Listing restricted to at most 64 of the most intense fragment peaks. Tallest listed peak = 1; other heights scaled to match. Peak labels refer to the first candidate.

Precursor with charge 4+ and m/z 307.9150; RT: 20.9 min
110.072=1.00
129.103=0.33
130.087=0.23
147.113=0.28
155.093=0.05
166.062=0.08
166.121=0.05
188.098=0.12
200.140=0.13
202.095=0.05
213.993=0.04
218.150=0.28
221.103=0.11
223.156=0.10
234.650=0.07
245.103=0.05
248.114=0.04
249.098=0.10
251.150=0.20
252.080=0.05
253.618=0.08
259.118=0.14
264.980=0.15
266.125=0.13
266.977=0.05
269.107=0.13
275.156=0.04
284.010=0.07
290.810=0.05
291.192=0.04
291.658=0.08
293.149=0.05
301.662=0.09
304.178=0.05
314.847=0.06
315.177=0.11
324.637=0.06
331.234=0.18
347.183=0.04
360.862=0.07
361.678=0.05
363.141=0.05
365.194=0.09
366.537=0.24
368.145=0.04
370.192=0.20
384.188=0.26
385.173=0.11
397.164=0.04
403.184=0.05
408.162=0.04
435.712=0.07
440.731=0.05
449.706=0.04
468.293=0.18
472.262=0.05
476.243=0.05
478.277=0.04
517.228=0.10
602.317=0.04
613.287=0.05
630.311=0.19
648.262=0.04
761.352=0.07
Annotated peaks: y1 at 147.113 | y2 at 218.150 | y3 at 331.234 | y3 2+ at 166.121 | y4 at 468.293 | y4 2+ at 234.650 | y5 2+ at 291.192 | y9 3+ at 366.537 | y9 4+ at 275.156 | b2 at 269.107 | b3 at 397.164 | b5 at 648.262 | b5 2+ at 324.637 | b6 at 761.352 | b7 2+ at 449.706 | y1-H2O at 129.103 | y1-NH3 at 130.087 | y2-H2O at 200.140 | y8-NH3 2+ at 472.262 | int(IH-CO) at 223.156 | int(IH) at 251.150 | int(HQ) at 266.125 | int(HNI) at 365.194 | int(HQH) at 403.184 | int(NIHL) at 478.277 | int(HQHN) at 517.228 | imm(H) at 110.072
Proposed peptides:
#1 MHQHNIHLAK - 0.99
Modifications: none
Formula: C53H85N19O13S
Theoretical neutral mass: 1227.6295 Da
Error: +1.1 ppm
Share of listed intensity explained: 58%
Protein match: Nicotinamide/nicotinic acid mononucleotide adenylyltransferase 3 (NMNAT3, Q96T66)
Protein positions: 184-193
Organism: Homo sapiens
Neutral mass: 1227.631 Da

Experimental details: The sample material stems from Homo sapiens. The digest was prepared with trypsin. Fragmented using HCD.